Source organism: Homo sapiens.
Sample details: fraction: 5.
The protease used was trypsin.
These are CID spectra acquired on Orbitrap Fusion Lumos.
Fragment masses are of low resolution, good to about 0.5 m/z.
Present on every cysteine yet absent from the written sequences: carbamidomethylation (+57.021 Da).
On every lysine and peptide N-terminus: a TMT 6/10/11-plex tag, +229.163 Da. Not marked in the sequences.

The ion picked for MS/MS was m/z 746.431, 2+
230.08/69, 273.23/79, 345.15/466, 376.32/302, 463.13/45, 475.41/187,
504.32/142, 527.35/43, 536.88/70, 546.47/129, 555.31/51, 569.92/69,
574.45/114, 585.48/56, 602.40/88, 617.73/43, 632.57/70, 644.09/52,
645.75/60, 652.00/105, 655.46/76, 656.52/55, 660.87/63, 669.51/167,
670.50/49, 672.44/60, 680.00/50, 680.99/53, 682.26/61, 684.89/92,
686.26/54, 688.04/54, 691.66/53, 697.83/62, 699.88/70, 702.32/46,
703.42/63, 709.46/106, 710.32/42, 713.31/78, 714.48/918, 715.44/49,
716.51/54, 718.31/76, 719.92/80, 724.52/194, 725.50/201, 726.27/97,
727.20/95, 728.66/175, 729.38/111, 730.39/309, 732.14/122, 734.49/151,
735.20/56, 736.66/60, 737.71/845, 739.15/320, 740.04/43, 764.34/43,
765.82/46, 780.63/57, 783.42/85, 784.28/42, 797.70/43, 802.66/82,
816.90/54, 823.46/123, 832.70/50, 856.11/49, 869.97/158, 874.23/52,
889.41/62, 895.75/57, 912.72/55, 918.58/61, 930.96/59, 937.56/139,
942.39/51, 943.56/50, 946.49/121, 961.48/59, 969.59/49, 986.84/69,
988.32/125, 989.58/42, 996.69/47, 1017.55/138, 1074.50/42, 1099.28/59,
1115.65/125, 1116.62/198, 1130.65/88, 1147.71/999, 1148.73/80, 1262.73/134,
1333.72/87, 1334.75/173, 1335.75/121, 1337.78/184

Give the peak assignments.
376.32 y1+, 475.41 y2+, 546.47 y3+, 709.46 y4+, 823.46 y5+, 937.56 y6+, 1147.71 y8+, 574.45 y8++, 345.15 b1+, 555.31 b3+, 669.51 b4+, 783.42 b5+, 946.49 b6+, 1017.55 b7+, 1116.62 b8+, 1130.65 y8-NH3+, 527.35 a3+, 989.58 a7+, 737.71 precursor-H2O++, 670.50 b4+ M+1, 710.32 y4+ M+1, 784.28 b5+ M+1, 1148.73 y8+ M+1

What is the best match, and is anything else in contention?
  DPLNNYAVK | 0.99

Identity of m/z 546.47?
m/z 546.47: y3+, the last 3 residues (AVK), charge 1+.